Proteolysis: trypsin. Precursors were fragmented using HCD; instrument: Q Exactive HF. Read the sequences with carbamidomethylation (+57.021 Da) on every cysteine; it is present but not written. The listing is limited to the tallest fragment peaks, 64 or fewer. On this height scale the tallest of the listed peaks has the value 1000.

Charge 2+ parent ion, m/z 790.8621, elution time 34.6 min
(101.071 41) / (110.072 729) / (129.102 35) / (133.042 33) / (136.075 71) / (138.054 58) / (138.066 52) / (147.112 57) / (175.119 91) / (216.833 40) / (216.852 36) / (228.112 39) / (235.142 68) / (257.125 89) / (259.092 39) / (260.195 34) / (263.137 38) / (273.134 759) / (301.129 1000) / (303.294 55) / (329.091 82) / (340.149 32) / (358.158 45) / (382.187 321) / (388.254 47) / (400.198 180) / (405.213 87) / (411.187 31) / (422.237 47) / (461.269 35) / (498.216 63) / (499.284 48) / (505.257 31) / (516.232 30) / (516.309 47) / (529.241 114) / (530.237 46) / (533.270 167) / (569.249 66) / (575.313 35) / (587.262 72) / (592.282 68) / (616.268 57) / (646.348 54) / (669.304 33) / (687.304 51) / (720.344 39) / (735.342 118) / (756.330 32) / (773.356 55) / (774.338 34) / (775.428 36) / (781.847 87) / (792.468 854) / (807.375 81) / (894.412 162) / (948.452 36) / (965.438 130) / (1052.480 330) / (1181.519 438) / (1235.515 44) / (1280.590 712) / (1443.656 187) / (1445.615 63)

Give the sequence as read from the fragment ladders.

A neutral mass of 1579.710 Da follows from the precursor at m/z 790.8621 with charge 2+.

y fragments, read from the C-terminus, starting with one water and one proton (19.018):
y1 175.119: +156.101 = R
y ion 505.257: +330.138 = residues not identified by this step
y ion 592.282: +87.025 = S
y ion 720.344: +128.062 = Q
y ion 807.375: +87.031 = S
y ion 894.412: +87.037 = S
y ion 965.438: +71.026 = A
y ion 1052.480: +87.042 = S
y ion 1181.519: +129.039 = E
y ion 1280.590: +99.071 = V
y ion 1443.656: +163.066 = Y
From the end of the y ladder to the whole peptide (MH+): 137.06 = H

Stepping through the b ions from the N-terminus, beginning from a proton (1.007):
b2 301.129: +300.122 = a gap (could be H + Y, or N + W, in either order)
b3 400.198: +99.069 = V
b4 529.241: +129.043 = E
b5 616.268: +87.027 = S
b6 687.304: +71.036 = A
b7 774.338: +87.034 = S

Together the steps give HYVESASSQS<330.138>R, with each open stretch written as its mass.

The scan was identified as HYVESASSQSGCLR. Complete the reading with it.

330.138 = GC(cam)L (calculated 330.136)
Its calculated mass is 1579.705 Da, and the precursor gives 1579.710.

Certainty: very high, 99%
Peak annotations: {"imm. Q": 101.071, "imm. H": 110.072, "imm. C(cam)": 133.042, "imm. Y": 136.075, "y1": 175.119, "YV-CO internal": 235.142, "YV internal": 263.137, "a2": 273.134, "b2": 301.129, "b3-H2O": 382.187, "b3": 400.198, "y4": 505.257, "b4": 529.241, "y5": 592.282, "b5": 616.268, "b6-H2O": 669.304, "b6": 687.304, "y6": 720.344, "b7-H2O": 756.330, "b7": 774.338, "parent-H2O++": 781.847, "y7": 807.375, "y8": 894.412, "y9": 965.438, "y10": 1052.480, "y11": 1181.519, "y12": 1280.590, "y13": 1443.656}